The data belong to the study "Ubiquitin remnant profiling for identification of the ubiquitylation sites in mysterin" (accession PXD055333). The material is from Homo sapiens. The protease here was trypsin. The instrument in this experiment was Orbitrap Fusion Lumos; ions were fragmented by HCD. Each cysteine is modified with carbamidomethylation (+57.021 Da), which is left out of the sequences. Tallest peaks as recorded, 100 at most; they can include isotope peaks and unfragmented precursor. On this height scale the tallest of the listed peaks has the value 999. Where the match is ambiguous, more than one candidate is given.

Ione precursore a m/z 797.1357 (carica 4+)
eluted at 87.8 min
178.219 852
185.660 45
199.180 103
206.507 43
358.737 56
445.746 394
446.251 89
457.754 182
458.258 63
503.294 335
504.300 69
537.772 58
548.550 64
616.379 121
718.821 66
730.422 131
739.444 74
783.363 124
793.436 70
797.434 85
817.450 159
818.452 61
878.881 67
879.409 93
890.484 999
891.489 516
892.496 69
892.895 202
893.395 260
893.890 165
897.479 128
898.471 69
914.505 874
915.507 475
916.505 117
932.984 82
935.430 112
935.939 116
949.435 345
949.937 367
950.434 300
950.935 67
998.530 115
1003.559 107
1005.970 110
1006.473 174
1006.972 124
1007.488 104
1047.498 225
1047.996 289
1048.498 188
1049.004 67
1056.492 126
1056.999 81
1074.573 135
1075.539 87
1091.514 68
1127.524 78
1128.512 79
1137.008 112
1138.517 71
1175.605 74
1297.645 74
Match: SKDYEFM[+15.9949]WNPHLGYILTCPSNLGTGLR - 0.90
Elemental formula: C143H213N37O42S2
Calculated mass: 3184.5110 Da
Bonds covered: 9 of 26
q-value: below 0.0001
Source protein: Creatine kinase B-type (CKB, P12277)
Organism: Homo sapiens
Observed mass: 3184.514 Da
Order taken from the database: S1-Y14, G23-R27
Marked peaks:
457.754	y9²⁺
458.258	y9²⁺ iso1
503.294	y5
504.300	y5 iso1
537.772	y10²⁺
616.379	y6
730.422	y7
817.450	y8
818.452	y8 iso1
892.895	b14²⁺
893.395	b14²⁺ iso1
893.890	b14²⁺ iso2
897.479	y9-NH3
914.505	y9
915.507	y9 iso1
916.505	y9 iso2
949.435	b15²⁺
949.937	b15²⁺ iso1
950.434	b15²⁺ iso2
950.935	b15²⁺ iso3
1005.970	b16²⁺
1006.473	b16²⁺ iso1
1006.972	b16²⁺ iso2
1047.498	b17-H2O²⁺
1047.996	b17-H2O²⁺ iso1
1048.498	b17-H2O²⁺ iso2
1049.004	b17-H2O²⁺ iso3
1056.492	b17²⁺
1056.999	b17²⁺ iso1
1127.524	b18-H2O²⁺
1175.605	y11